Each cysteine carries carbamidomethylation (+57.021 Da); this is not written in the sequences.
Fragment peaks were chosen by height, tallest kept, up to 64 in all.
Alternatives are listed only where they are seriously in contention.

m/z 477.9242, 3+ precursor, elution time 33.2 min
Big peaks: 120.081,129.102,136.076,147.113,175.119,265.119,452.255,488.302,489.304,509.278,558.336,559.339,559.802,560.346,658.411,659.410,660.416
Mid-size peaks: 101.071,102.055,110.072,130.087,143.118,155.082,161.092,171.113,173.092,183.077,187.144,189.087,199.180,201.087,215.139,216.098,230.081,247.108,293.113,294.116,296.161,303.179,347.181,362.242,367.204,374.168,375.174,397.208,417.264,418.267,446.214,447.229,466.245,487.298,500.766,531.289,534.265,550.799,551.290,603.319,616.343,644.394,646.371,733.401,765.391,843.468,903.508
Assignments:
147.113 → y1 +K
362.242 → y3 +SK
646.371 → y5 +FH
733.401 → y6 +S
367.204 → y6^2
903.508 → y8 +GL
452.255 → y8^2
509.278 → y9^2 +N
559.802 → y10^2 +T
616.343 → y11^2 +L
201.087 → b2 +EA
129.102 → y1-H2O
130.087 → y1-NH3
500.766 → y9-NH3^2
550.799 → y10-H2O^2
551.290 → y10-NH3^2
183.077 → b2-H2O
296.161 → b3-H2O
397.208 → b4-H2O
102.055 → a1
173.092 → a2
110.072 → immonium H
120.081 → immonium F
Sequence: EALTNGLSFHSKK, probability 0.99
PTMs: none; Calculated mass: 1430.7518 Da; Intensity explained: 37%; Protein match: Autism susceptibility gene 2 protein (AUTS2, Q8WXX7); Protein positions: 127-139; Stretches of unproven order: E1-A2, G6-L7, F9-H10, S11-K12

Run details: The sample analysed here came from Homo sapiens. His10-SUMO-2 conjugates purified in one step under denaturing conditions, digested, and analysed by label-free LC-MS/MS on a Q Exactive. Experimental condition: strain: U2OS; treatment: hydroxyurea; time: 2 h; extract: His10-SUMO-2 conjugate purification (denaturing). Proteolysis was carried out with trypsin. How were the ions fragmented? By HCD.